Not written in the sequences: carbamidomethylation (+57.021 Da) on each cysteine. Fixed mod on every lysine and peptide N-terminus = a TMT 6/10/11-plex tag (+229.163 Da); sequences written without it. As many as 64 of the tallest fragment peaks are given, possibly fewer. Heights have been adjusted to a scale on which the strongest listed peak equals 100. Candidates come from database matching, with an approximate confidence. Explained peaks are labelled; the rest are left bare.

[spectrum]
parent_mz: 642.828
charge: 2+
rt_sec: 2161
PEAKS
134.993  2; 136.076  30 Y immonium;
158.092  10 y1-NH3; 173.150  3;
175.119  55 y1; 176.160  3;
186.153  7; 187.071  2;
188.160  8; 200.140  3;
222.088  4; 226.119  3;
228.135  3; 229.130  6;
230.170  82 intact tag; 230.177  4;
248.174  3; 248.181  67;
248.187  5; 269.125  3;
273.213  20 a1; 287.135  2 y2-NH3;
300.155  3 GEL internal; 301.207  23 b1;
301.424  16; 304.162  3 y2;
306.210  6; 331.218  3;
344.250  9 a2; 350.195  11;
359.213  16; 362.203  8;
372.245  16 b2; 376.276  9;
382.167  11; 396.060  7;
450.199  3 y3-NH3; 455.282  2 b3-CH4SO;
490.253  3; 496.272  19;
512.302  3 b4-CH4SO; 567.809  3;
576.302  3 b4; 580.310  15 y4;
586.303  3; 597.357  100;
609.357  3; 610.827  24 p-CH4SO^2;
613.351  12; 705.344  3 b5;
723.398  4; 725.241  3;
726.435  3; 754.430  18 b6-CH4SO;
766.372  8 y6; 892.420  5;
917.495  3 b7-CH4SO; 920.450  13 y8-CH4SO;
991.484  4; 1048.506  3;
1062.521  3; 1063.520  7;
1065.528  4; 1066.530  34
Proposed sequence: AAM[+15.9949]GELYER - 99%
Share of listed intensity explained: 45% | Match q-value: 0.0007

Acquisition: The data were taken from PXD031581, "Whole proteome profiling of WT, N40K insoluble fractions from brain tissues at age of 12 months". Derived from Mus musculus. The sample: run type: fraction series; material: hippocampus; time: 12 months of age; extract: RIPA-insoluble fraction (8 M urea, 2% SDS); tmt mix: wild type and N40K transgenic; fraction: 35. Peptides were generated by digestion with trypsin. Mass spectrometer Q Exactive HF, fragmentation HCD.